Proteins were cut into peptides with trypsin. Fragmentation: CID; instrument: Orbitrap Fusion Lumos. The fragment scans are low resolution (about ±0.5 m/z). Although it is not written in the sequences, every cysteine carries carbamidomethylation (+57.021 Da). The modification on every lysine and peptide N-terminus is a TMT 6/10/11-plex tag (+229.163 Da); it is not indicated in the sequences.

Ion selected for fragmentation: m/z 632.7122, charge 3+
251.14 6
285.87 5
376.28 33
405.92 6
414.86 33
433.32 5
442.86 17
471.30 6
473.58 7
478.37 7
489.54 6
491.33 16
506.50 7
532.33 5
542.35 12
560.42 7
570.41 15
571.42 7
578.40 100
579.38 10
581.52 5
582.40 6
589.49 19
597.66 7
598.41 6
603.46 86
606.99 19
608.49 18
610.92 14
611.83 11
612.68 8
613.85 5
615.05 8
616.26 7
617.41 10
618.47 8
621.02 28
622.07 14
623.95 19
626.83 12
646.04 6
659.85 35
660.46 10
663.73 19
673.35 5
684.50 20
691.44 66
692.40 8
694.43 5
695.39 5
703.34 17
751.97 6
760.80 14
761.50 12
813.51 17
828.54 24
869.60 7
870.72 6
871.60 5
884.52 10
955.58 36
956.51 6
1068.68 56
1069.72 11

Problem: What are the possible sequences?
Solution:
1. IILDEAALHLSDK (99%)

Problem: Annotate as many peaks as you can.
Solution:
y1: 376.28
y5(2+): 414.86
b6(2+): 442.86
y6(2+): 471.30
b7(2+): 478.37
y2: 491.33
y8(2+): 542.35
y3-H2O: 560.42
y3: 578.40
y3 iso1: 579.38
b9(2+): 603.46
y9(2+): 606.99
prec-H2O(3+): 626.83
b10(2+): 659.85
y4-H2O: 673.35
b4: 684.50
y4: 691.44
y4 iso1: 692.40
b11-H2O(2+): 694.43
b11(2+): 703.34
b12-H2O(2+): 751.97
b12(2+): 760.80
b5: 813.51
y5: 828.54
b6: 884.52
b7: 955.58
b7 iso1: 956.51
b8: 1068.68
b8 iso1: 1069.72

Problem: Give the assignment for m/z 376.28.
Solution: What appears at m/z 376.28 is y1, namely the last residue (K), charge 1+.

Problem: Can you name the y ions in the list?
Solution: y1, y2, y3, y4, y5, y6, y8 and y9.

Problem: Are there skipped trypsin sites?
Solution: No site was missed.